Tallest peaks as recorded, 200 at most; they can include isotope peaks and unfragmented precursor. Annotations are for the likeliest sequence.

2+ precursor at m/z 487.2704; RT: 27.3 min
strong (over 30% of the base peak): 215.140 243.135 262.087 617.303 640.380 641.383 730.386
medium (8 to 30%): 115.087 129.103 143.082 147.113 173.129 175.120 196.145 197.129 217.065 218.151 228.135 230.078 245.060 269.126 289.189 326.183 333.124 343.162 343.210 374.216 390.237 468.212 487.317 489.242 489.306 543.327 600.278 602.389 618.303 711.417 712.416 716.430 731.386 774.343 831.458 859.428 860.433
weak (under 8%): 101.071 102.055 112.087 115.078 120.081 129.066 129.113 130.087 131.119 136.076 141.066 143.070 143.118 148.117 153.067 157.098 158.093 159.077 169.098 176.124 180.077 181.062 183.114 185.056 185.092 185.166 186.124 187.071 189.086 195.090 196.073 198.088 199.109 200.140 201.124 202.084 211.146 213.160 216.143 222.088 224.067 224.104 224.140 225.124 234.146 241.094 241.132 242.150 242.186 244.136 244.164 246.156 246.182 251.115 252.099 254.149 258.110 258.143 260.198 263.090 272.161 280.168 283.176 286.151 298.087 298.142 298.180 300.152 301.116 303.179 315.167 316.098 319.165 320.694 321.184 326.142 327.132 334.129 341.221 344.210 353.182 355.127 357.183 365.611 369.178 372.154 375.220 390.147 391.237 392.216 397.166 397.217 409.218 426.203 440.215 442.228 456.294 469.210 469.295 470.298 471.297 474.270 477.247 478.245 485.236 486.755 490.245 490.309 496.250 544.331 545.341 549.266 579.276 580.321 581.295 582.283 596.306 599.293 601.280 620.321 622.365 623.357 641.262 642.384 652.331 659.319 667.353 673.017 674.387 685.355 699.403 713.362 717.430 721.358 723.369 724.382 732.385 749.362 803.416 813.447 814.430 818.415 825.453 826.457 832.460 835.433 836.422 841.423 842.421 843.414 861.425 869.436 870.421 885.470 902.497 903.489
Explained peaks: {"115.087": "a2", "390.237": "y4", "831.458": "y8", "143.082": "b2", "489.306": "y5", "147.113": "y1", "129.103": "y1-H2O", "716.430": "y7", "289.189": "y3", "602.389": "y6", "218.151": "y2", "468.212": "b5-NH3", "343.162": "DNL internal", "832.460": "y8 isotope", "200.140": "y2-H2O", "814.430": "y8-NH3", "201.124": "y2-NH3", "301.116": "ADN internal", "902.497": "y9", "130.087": "y1-NH3", "258.110": "b3", "355.127": "b4-NH3", "372.154": "b4", "490.309": "y5 isotope", "485.236": "b5", "699.403": "y7-NH3", "442.228": "DNLV internal", "391.237": "y4 isotope", "813.447": "y8-H2O", "717.430": "y7 isotope", "885.470": "y9-NH3", "272.161": "y3-NH3", "685.355": "b7", "148.117": "y1 isotope"}
Sequence: AADNLVTAAK (confidence 0.99)
Monoisotopic mass: 972.5240 Da
Precursor neutral mass: 972.526 Da
Residues the ladder does not order: none

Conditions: Digest: trypsin. Data acquired on Orbitrap Fusion Lumos.